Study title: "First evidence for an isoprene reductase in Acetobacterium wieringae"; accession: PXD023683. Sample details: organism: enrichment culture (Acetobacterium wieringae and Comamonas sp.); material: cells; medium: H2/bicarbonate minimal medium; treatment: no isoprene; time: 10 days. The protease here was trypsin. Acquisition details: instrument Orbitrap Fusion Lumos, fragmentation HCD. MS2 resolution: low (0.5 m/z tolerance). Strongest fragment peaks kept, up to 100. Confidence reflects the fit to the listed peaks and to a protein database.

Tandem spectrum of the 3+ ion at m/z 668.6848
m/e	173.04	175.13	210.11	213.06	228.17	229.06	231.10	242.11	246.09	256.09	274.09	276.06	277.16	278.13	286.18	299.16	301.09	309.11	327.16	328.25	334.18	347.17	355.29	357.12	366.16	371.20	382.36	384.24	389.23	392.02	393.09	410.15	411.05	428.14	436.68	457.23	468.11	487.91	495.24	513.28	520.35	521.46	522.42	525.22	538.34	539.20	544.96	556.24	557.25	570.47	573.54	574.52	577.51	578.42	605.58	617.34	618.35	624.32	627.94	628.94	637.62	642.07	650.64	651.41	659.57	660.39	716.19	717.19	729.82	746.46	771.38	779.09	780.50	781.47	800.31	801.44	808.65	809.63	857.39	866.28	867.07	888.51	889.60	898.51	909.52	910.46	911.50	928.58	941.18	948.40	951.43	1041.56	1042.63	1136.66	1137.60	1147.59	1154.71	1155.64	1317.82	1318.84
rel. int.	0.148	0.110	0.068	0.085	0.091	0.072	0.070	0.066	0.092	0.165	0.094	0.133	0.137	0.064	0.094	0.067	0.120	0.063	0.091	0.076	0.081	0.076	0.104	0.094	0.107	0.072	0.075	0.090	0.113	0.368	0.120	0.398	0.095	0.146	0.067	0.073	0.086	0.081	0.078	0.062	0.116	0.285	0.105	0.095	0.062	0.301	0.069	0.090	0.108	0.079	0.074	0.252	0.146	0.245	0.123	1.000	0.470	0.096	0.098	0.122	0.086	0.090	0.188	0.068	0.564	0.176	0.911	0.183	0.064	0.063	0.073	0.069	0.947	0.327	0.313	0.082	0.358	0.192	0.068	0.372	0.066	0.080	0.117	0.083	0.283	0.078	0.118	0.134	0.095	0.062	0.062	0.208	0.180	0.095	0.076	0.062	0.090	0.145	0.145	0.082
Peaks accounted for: 347.17 y3 +TVK | 800.31 y7 | 928.58 y8 +Q | 1041.56 y9 +L | 521.46 y9^2 | 1154.71 y10 +I | 1317.82 y11 +Y | 659.57 y11^2 | 716.19 y12^2 +L | 808.65 y14^2 +GQ | 866.28 y15^2 +D | 173.04 b2 +DG | 274.09 b3 +T | 389.23 b4 +D | 539.20 b10^2 | 228.17 y2-18 | 911.50 y8-17 | 256.09 b3-18 | 371.20 b4-18 | 428.14 b5-18 | 557.25 b6-17 | 246.09 y2 or a3 | 556.24 b6-18 or y5-17 | 801.44 y7 13C | 1318.84 y11 13C
Sequences that fit:
  DGTDGQLYILQARPETVK | 0.99
Mass error: +0.1 ppm
Share of listed intensity explained: 33%
Neutral mass: 2003.033 Da
Order not fixed by the main ion series: D1-G2, G5-Q6, A12-E15, T16-K18